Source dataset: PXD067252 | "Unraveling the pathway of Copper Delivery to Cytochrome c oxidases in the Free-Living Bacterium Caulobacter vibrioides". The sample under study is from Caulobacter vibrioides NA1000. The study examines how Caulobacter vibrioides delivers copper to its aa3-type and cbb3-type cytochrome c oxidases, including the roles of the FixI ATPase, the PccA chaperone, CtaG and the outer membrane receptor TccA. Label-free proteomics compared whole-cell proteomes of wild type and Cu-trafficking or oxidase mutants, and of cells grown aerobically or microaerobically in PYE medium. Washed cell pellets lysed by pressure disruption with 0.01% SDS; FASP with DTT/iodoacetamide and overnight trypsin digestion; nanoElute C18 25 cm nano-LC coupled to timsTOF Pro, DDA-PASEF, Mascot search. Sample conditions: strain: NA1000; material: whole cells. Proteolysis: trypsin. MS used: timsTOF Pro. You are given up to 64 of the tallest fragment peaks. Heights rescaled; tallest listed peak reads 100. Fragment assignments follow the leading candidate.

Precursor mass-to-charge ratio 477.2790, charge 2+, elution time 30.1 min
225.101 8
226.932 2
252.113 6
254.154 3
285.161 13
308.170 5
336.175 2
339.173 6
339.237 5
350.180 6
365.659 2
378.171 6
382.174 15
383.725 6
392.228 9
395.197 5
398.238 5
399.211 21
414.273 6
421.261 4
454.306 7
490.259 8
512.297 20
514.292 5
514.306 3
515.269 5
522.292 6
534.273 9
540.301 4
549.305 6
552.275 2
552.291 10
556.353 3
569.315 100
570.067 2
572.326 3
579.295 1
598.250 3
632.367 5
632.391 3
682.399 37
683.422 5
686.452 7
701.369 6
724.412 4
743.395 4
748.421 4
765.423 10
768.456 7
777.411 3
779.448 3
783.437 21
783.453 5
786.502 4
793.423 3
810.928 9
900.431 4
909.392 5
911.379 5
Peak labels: 399.21 is y(3) +HSR, 512.30 is y(4) +I, 569.32 is y(5) +G, 285.16 is y(5)++, 682.40 is y(6) +L, 783.45 is y(7) +T, 392.23 is y(7)++, 779.45 is b(8), 552.29 is y(5)-NH3, 765.42 is y(7)-H2O, 254.15 is b(3)-H2O, 225.10 is int(HS), 308.17 is int(GIH)
Best candidate: GLTLGIHSR
How sure: near certain, 99%
Mods: none | Chemical formula: C41H72N14O12 | Bonds covered: 6 of 8 | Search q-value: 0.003 | Precursor neutral mass: 952.543 Da | Cleavage: one end was not made by the enzyme | Stretches of unproven order: G1-L2, H7-S8